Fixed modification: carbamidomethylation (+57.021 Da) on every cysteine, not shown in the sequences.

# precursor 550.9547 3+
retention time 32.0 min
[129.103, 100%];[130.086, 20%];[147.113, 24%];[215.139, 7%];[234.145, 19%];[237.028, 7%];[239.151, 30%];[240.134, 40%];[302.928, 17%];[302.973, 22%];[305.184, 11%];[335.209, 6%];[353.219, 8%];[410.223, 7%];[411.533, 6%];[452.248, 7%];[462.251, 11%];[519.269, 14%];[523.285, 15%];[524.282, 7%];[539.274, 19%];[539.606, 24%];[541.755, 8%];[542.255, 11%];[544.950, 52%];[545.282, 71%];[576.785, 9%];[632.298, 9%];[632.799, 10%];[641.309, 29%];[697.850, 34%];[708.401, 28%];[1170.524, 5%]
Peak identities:
147.113,y1 +K
234.145,y2 +S
305.184,y3 +A
452.248,y4 +F
523.285,y5 +A
708.401,y7 +GK
462.251,y9^2 +SQ
519.269,y10^2 +N
576.785,y11^2 +D
641.309,y12^2 +E
697.850,y13^2 +I
129.103,y1-H2O
130.086,y1-NH3
410.223,y8-NH3^2
632.298,y12-H2O^2
632.799,y12-NH3^2
239.151,b2-H2O
240.134,b2-NH3
353.219,b3-NH3
544.950,parent-H2O^3
545.282,parent-NH3^3
Proposed peptide: QKIEDNSQGKAFASK
Est. probability: 99%
Mods: none
Elemental formula: C70H115N21O25
Monoisotopic mass: 1649.8373 Da
Share of listed intensity explained: 80%
Cleavages seen: 11 of 14
Source protein: Transcription factor E2F7 (E2F7, Q96AV8)
Precursor neutral mass: 1649.842 Da
Residues whose order the peaks leave open: Q1-K2, S7-Q8, G9-K10

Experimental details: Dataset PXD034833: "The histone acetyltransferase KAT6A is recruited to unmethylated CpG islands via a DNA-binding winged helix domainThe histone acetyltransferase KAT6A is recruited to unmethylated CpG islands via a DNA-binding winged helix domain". The biological material was derived from Homo sapiens. Sample conditions: strain: HEK293; material: cells; extract: FLAG immunoprecipitation. Digested with trypsin. MS instrument: Q Exactive HF | fragmentation: HCD.